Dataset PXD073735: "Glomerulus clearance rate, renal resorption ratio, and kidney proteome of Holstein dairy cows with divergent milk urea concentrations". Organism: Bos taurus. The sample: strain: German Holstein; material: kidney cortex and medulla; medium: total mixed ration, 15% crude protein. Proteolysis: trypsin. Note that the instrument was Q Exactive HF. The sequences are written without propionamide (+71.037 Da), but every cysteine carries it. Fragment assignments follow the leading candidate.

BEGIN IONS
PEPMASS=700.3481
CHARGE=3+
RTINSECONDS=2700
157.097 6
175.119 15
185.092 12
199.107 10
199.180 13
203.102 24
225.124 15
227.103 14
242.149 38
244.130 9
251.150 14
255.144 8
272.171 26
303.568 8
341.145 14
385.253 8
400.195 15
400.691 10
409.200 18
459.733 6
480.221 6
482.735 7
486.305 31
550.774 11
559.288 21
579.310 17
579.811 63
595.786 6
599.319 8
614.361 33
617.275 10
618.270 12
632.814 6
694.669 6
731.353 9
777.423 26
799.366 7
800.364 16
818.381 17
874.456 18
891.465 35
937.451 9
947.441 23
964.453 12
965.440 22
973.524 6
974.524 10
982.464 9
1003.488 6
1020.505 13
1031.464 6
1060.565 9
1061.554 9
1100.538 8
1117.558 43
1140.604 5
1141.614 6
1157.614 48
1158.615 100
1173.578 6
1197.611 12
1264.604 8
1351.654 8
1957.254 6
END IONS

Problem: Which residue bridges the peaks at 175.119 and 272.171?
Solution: The match is proline (P): gap 97.052, residue mass 97.053.

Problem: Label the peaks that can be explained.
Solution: 157.097 [internal PS-CO], 175.119 [y1], 185.092 [internal PS], 199.107 [internal PE-CO], 227.103 [internal PE], 251.150 [internal HL], 255.144 [a3], 272.171 [y2], 341.145 [internal PEN], 385.253 [y3], 409.200 [b8-H2O++], 480.221 [b5-H2O], 482.735 [b9-H2O++], 486.305 [y4], 550.774 [y9-NH3++], 559.288 [y9++], 595.786 [b11-H2O++], 614.361 [y5], 617.275 [b6-H2O], 618.270 [b6-NH3], 632.814 [y10++], 694.669 [prec-NH3+++], 731.353 [b7-NH3], 777.423 [y6], 818.381 [b8-NH3], 891.465 [y7], 964.453 [b9-H2O], 965.440 [b9-NH3], 982.464 [b9], 1003.488 [y8-NH3], 1020.505 [y8], 1100.538 [y9-NH3], 1117.558 [y9], 1351.654 [y11]

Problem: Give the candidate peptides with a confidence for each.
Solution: QGPSQHLSFPENYQTLPR
Reliability: 0.99
Competing matches: nothing close

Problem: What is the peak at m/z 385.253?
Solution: The peak at m/z 385.253 is y3: the last 3 residues (LPR), charge 1+.